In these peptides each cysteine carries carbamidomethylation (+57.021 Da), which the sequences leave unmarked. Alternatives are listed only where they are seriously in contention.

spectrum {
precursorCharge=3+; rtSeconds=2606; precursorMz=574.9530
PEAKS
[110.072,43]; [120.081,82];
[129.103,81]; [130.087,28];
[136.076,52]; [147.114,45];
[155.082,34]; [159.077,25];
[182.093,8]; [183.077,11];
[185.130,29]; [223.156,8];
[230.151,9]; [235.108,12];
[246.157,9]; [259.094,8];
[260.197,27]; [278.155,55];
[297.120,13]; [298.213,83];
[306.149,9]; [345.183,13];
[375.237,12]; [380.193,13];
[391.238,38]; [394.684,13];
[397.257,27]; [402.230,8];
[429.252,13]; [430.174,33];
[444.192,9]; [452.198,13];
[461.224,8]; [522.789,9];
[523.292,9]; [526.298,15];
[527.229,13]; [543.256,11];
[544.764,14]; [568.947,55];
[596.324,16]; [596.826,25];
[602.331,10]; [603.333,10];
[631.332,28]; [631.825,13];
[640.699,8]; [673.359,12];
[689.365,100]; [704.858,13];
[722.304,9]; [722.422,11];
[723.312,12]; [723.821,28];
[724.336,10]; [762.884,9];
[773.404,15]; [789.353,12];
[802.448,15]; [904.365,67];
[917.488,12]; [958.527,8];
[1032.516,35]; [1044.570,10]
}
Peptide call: QADFTKDDIYEHIK
Match probability: 0.99
Formula: C77H115N19O26 | Calculated mass: 1721.8261 Da | Matched intensity: 62% | Backbone bonds with an ion: 10 of 13 | Species: Homo sapiens | Neutral mass: 1721.837 Da
Peak annotations: 147.114 y1, 260.197 y2, 397.257 y3, 526.298 y4, 689.365 y5, 345.183 y5 2+, 802.448 y6, 917.488 y7, 1032.516 y8, 631.332 y10 2+, 704.858 y11 2+, 129.103 y1-H2O, 130.087 y1-NH3, 182.093 b2-H2O, 183.077 b2-NH3, 297.120 b3-H2O, 444.192 b4-H2O, 789.353 b7-NH3, 394.684 b7-H2O 2+, 904.365 b8-NH3, 452.198 b8-H2O 2+, 723.312 b12-H2O 2+, 723.821 b12-NH3 2+, 568.947 precursor-H2O 3+, 230.151 int. TK, 380.193 int. EHI, 430.174 int. YEH, 543.256 int. IYEH, 110.072 imm H, 120.081 imm F, 136.076 imm Y

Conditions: The sample under study is from Homo sapiens. Fragmented by HCD.